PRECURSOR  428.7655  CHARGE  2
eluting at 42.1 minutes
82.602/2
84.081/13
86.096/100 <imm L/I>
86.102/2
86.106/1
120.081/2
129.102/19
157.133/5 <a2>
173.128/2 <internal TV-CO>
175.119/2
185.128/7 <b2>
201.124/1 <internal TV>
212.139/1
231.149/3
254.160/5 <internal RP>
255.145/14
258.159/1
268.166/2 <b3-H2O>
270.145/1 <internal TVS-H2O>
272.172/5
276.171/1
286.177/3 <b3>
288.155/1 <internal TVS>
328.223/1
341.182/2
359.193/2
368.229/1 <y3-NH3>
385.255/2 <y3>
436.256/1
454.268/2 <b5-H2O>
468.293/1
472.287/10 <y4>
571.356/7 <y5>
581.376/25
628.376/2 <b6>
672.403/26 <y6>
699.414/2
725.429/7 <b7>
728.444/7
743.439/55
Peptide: ALTVSRPI - 98%
Modified residues: none
Formula: C38H69N11O11
Monoisotopic mass: 855.5178 Da
Precursor mass error: -1.6 ppm
Share of listed intensity explained: 53%
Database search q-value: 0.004
Peptide ends: one end was not made by the enzyme

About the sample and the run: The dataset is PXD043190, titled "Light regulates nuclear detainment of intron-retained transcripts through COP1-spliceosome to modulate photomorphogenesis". Sample: Arabidopsis thaliana. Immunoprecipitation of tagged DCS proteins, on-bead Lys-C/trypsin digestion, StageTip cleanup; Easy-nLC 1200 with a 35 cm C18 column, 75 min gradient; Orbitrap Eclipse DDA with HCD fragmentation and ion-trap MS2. Sample conditions: genotype: DCS2 overexpression (YFP tag); treatment: immunoprecipitation bait DCS2 (YFP tag). Proteins were digested with trypsin. Ion dissociation was performed by HCD.